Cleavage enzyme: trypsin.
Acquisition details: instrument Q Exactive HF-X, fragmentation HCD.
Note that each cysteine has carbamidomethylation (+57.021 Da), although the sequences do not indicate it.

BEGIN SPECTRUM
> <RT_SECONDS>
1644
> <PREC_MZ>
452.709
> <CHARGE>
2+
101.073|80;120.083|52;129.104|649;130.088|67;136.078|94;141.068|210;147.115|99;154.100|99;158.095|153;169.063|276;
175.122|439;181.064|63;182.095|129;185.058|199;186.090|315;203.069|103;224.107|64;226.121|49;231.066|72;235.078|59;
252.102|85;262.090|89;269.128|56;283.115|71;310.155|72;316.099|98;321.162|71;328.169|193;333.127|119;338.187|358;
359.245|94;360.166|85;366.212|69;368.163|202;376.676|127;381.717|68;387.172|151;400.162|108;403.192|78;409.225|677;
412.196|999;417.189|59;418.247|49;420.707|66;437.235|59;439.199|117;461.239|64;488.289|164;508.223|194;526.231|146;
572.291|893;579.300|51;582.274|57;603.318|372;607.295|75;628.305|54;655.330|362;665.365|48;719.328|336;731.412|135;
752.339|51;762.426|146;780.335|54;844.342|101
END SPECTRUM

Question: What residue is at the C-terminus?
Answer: Arginine (R).

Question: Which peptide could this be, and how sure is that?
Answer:
1. ANM[Oxidation]YAYR - 0.99

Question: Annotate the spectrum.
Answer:
ion	m/z
Imm-Y	136.078
a2	158.095
b2-NH3	169.063
y1	175.122
b2	186.090
b3-CH4SO	269.128
b3-NH3	316.099
y2-NH3	321.162
y5-CH4SO 2+	328.169
b3	333.127
y2	338.187
y5 2+	360.166
y3	409.225
y6 2+	417.189
p-CH4SO 2+	420.707
y4	572.291
y5-CH4SO	655.330
y5	719.328

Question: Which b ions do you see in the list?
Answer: b2 and b3.

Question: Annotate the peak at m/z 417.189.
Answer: The m/z 417.189 peak is y6 2+, meaning the last 6 residues (NMYAYR), charge 2+.